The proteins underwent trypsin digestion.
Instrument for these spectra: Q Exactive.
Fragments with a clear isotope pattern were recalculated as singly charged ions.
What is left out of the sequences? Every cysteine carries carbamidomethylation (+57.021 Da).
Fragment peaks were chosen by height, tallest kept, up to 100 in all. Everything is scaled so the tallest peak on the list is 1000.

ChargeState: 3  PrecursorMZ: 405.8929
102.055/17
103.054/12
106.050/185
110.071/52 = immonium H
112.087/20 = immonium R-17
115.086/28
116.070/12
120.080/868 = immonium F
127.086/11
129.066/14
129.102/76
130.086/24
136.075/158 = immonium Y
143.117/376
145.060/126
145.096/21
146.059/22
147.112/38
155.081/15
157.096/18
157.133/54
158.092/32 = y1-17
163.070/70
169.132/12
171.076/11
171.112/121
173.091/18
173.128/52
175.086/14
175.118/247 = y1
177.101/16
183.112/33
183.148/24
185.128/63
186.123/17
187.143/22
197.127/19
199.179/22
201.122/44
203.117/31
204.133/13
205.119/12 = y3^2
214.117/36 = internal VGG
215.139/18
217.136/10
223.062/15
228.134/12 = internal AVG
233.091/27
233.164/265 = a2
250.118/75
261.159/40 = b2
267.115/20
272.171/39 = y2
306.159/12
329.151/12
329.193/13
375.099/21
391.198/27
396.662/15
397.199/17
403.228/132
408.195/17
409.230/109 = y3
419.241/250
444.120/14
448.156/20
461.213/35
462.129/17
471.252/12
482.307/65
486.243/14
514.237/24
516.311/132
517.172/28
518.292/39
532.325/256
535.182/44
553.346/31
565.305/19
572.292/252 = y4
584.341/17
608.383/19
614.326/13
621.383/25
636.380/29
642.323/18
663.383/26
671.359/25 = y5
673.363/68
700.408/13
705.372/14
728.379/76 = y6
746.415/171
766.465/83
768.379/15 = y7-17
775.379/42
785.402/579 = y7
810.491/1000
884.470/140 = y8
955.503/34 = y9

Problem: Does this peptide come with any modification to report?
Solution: Negative.

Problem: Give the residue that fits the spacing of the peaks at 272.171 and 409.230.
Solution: The distance between the peaks is 137.059, which fits the residue mass of histidine (H), 137.059.

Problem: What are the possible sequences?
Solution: FLAVGGVYHPR
Estimated probability: 99%

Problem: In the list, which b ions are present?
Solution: b2.

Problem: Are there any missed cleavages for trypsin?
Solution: Missed cleavages: none.

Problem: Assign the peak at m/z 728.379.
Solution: At m/z 728.379 the ion is y6, which denotes the last 6 residues (GVYHPR), charge 1+.